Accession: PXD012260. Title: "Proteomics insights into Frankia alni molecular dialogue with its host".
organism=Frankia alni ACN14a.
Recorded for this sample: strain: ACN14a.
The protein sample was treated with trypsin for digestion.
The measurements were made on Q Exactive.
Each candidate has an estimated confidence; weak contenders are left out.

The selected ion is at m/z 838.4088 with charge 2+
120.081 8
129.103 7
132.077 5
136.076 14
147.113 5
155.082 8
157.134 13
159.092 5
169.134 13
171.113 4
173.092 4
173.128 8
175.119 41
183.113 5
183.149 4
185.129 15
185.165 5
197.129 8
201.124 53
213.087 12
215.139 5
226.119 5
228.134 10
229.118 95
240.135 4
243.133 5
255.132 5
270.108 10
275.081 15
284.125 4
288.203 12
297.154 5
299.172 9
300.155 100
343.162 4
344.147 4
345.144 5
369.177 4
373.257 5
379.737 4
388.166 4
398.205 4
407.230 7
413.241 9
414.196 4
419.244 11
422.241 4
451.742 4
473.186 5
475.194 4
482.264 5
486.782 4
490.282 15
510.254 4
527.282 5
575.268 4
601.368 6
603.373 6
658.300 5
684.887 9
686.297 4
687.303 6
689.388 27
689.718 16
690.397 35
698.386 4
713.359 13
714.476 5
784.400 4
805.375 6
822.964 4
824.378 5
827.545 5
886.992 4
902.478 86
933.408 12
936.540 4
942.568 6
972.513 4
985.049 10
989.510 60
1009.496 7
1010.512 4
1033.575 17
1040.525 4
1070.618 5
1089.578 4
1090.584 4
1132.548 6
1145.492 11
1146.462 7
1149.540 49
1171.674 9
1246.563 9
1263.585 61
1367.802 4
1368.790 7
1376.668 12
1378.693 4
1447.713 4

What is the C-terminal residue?
That is arginine (R).

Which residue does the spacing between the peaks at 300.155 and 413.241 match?
The separation is 113.086, consistent with leucine or isoleucine (L/I) at residue mass 113.084.

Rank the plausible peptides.
DLALNC[Carbamidomethyl]SPDSLAMIR (very strong, 99%)

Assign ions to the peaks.
300.155 b3; 229.118 b2; 902.478 y8; 1263.585 y11; 989.510 y9; 201.124 a2; 1149.540 y10; 175.119 y1; 690.397 y6; 185.129 int LA; 275.081 int NC[Carbamidomethyl]; 490.282 y4; 157.134 int LA-CO; 213.087 int PD; 1376.668 y12; 288.203 y2; 419.244 y3; 228.134 int LN; 1246.563 y11-NH3; 413.241 b4; 299.172 int ALN; 527.282 b5; 510.254 b5-NH3; 575.268 y10 2+; 388.166 int LNC[Carbamidomethyl]; 1447.713 y13; 475.194 int LNC[Carbamidomethyl]S; 451.742 y8 2+

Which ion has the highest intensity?
The peak at m/z 300.155 belongs to b3, i.e. the first 3 residues (DLA), charge 1+.

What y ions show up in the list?
y1, y2, y3, y4, y6, y8, y9, y10, y11, y12 and y13.